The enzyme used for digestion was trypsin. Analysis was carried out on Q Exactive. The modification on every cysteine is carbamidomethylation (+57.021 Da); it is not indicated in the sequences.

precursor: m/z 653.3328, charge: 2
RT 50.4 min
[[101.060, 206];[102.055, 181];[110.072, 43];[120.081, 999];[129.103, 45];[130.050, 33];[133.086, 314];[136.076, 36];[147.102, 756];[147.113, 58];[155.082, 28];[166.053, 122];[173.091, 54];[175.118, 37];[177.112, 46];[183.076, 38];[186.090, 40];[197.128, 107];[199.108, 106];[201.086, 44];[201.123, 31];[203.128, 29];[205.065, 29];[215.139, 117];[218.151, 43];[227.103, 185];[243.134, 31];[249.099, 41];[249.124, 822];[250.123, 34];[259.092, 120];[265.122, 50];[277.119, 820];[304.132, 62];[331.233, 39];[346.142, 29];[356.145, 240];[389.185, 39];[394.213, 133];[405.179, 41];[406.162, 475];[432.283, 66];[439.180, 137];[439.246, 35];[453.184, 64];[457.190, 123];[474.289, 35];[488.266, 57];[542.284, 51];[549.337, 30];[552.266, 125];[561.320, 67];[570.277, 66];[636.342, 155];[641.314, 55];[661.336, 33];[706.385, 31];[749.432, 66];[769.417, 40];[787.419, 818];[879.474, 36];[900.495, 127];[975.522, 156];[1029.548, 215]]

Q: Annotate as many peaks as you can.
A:
147.113 → y1
218.151 → y2
331.233 → y3
432.283 → y4
561.320 → y5
787.419 → y7
394.213 → y7++
900.495 → y8
1029.548 → y9
277.119 → b2
406.162 → b3
129.103 → y1-H2O
201.123 → y2-NH3
769.417 → y7-H2O
249.124 → a2
197.128 → internal TL-H2O
199.108 → internal PE-CO
215.139 → internal TL
227.103 → internal PE
243.134 → internal EL
259.092 → internal EE
356.145 → internal PEE
457.190 → internal PEET
570.277 → internal PEETL
641.314 → internal PEETLA
102.055 → Imm-E
120.081 → Imm-F

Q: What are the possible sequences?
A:
1. FEELPEETLAK | 0.99

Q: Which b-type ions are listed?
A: b2 and b3.

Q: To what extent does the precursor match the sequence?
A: The calculated value is m/z 653.3323, and the resulting error is +0.8 ppm.

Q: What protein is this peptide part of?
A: Iron-sulfur cluster carrier protein (PV946_20360, A0AAP4DK69), residues 78 to 88 (shared; other genes: 1).